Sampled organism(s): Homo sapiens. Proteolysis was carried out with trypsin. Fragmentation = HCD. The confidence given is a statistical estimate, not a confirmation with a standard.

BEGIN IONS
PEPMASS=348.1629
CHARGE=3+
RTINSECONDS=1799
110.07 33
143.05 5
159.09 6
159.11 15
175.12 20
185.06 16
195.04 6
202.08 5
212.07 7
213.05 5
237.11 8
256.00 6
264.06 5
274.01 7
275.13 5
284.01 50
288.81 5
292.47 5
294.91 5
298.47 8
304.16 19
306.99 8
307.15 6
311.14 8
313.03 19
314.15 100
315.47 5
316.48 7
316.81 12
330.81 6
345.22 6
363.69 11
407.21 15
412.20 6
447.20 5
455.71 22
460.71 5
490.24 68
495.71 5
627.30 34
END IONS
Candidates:
1) DNSVHWER (confidence 99%)
Calculated monoisotopic mass: 1041.4628 Da
Precursor mass error: +3.9 ppm
Backbone bonds with an ion: 6 of 7
Species: Homo sapiens
Precursor neutral mass: 1041.467 Da
Residues the ladder does not order: D1-N2
Marked peaks: 110.07 imm(H) | 159.09 imm(W) | 175.12 y1 | 202.08 a2 | 212.07 b2-H2O | 213.05 b2-NH3 | 237.11 y3-NH3++ | 304.16 y2 | 314.15 y4++ | 363.69 y5++ | 407.21 y6++ | 455.71 y7-NH3++ | 490.24 y3 | 627.30 y4